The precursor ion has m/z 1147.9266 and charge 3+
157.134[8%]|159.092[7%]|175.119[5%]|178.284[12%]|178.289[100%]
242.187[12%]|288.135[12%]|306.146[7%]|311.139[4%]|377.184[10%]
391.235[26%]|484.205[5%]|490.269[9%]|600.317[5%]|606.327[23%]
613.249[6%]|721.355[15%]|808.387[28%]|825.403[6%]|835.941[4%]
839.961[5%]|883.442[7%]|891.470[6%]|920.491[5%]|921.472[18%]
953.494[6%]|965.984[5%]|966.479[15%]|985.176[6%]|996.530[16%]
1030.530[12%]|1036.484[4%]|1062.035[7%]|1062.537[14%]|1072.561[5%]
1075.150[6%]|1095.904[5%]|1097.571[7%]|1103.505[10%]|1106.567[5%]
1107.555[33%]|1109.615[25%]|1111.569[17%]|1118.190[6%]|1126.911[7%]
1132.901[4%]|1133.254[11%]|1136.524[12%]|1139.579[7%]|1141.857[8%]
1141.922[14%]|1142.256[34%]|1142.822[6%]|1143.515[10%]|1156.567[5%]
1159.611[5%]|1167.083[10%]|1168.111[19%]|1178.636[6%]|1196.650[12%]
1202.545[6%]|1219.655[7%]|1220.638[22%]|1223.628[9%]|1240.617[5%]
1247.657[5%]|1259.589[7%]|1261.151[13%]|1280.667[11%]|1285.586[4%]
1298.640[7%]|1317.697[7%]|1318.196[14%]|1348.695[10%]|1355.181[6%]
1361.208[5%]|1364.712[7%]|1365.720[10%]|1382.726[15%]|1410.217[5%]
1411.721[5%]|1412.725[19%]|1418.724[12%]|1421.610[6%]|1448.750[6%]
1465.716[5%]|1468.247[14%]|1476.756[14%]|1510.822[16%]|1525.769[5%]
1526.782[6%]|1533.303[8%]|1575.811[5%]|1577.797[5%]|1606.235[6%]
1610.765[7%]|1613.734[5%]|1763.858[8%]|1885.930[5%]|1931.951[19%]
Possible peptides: {"ASFALQGAHLLSWKPAGEEEVLWLSN[+0.9840]NTPFK": "firm"}
Modifications: deamidation on N26
Molecular formula: C160H237N39O46
Theoretical neutral mass: 3440.7405 Da
Mass error: +5.1 ppm
Matched intensity: 61%
Protein: Putative glucose-6-phosphate 1-epimerase (yeaD, P39173)
Taxon: Escherichia coli
Precursor neutral mass: 3440.758 Da
Labelled peaks:
391.235 → y3
606.327 → y5
721.355 → y6
808.387 → y7
921.472 → y8
1107.555 → y9
1220.638 → y10
1448.750 → y12
1577.797 → y13
1763.858 → y15
1931.951 → y17
966.479 → y17++
1030.530 → y18++
1167.083 → y20++
1223.628 → y21++
1348.695 → y23++
1412.725 → y25++
1476.756 → y26++
1533.303 → y27++
306.146 → b3
377.184 → b4
490.269 → b5
883.442 → b9
996.530 → b10
1109.615 → b11
1196.650 → b12
1382.726 → b13
1510.822 → b14
839.961 → b16++
1062.035 → b20++
1111.569 → b21++
1168.111 → b22++
1261.151 → b23++
1317.697 → b24++
1361.208 → b25++
1418.724 → b26++
1468.247 → y26-NH3++
288.135 → b3-H2O
600.317 → b6-H2O
1178.636 → b12-H2O
1364.712 → b13-H2O
1410.217 → b26-NH3++
1141.922 → precursor-H2O+++
1142.256 → precursor-NH3+++
484.205 → internal-PAGEE
613.249 → internal-PAGEEE
159.092 → W immonium
1062.537 → b20++ M+1
1318.196 → b24++ M+1
1365.720 → b13-H2O M+1

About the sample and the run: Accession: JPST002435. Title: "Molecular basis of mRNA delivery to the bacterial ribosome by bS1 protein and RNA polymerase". The sample originates from Escherichia coli. Sample conditions: fraction: peptide SEC fraction 6. Proteolysis was carried out with trypsin. Spectra were acquired by HCD fragmentation; the instrument was Orbitrap Fusion Lumos.